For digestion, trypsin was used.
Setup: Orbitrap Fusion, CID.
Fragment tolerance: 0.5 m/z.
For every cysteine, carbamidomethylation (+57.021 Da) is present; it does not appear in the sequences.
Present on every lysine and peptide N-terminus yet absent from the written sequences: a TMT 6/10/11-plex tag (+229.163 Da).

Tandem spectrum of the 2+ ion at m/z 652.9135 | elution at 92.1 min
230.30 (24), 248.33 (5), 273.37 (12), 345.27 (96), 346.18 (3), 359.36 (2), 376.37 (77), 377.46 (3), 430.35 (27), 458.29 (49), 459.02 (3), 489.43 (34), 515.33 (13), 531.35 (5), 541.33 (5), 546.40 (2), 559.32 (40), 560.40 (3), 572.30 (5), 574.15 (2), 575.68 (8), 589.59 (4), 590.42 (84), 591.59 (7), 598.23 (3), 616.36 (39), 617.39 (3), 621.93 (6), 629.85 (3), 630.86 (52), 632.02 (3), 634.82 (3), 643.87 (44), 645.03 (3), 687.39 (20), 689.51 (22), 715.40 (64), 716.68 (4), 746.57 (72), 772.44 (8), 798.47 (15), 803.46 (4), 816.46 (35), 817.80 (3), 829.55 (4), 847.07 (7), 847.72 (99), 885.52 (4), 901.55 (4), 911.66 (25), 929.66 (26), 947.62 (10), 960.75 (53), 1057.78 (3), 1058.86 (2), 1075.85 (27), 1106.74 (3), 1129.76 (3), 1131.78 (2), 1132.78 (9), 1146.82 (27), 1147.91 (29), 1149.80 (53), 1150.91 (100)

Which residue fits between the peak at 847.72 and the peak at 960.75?
The gap comes to 113.03. The residue that fits is leucine or isoleucine (L/I), residue mass 113.08.

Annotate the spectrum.
| m/z | ion |
|---|---|
| 376.37 | y1 |
| 489.43 | y2 |
| 590.42 | y3 |
| 689.51 | y4 |
| 746.57 | y5 |
| 847.72 | y6 |
| 960.75 | y7 |
| 345.27 | b1 |
| 458.29 | b2 |
| 559.32 | b3 |
| 616.36 | b4 |
| 715.40 | b5 |
| 816.46 | b6 |
| 929.66 | b7 |
| 359.36 | y1-NH3 |
| 829.55 | y6-H2O |
| 541.33 | b3-H2O |
| 798.47 | b6-H2O |
| 911.66 | b7-H2O |
| 430.35 | a2 |
| 531.35 | a3 |
| 687.39 | a5 |
| 643.87 | precursor-H2O++ |
| 377.46 | y1 13C |
| 560.40 | b3 13C |
| 591.59 | y3 13C |
| 617.39 | b4 13C |

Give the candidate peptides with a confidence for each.
DITGVTIK (99%)

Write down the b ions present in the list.
b1, b2, b3, b4, b5, b6 and b7.